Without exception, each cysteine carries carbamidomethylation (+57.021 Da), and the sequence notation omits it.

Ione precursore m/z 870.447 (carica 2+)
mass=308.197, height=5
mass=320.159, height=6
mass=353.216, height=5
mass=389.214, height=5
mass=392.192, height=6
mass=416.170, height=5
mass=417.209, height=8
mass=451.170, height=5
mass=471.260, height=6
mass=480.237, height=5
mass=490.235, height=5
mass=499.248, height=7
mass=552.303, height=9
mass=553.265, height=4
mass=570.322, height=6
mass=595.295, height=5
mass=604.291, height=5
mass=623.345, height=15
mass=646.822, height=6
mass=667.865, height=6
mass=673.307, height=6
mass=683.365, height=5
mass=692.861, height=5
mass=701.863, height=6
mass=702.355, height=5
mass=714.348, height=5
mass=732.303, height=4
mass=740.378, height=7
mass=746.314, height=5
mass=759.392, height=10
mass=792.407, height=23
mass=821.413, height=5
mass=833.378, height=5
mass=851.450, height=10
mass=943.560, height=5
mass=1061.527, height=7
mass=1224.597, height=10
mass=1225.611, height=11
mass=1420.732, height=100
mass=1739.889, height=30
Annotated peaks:
y4: 552.30
y5: 623.35
y7: 851.45
y11: 1224.60
y13: 1420.73
y14^2+: 792.41
b3: 320.16
b4: 417.21
y11-NH3^2+: 604.29
y13-H2O^2+: 701.86
y13-NH3^2+: 702.36
precursor: 1739.89
PVSTN internal: 499.25
y11 13C: 1225.61
First choice: VGYPVSTNALDALYEK
Posterior probability: 90%
Modifications: none
Monoisotopic mass: 1738.8778 Da
Matched intensity: 63%
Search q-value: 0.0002
Measured neutral mass: 1738.879 Da
Order not shown by the fragments: V1-G2, S6-A9, L10-D11, L13-K16

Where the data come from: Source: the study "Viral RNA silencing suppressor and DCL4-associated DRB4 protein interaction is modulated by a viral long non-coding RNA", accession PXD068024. The sample is from Nicotiana benthamiana. Sample details: material: leaf; treatment: TurboID-EYFP-p14 (bait); extract: streptavidin enrichment of biotinylated proteins; dose: 200 µM biotin; time: 40 h post-infiltration plus 6 h biotin; method: timsTOF Pro 2, DDA. Proteins were proteolysed with trypsin.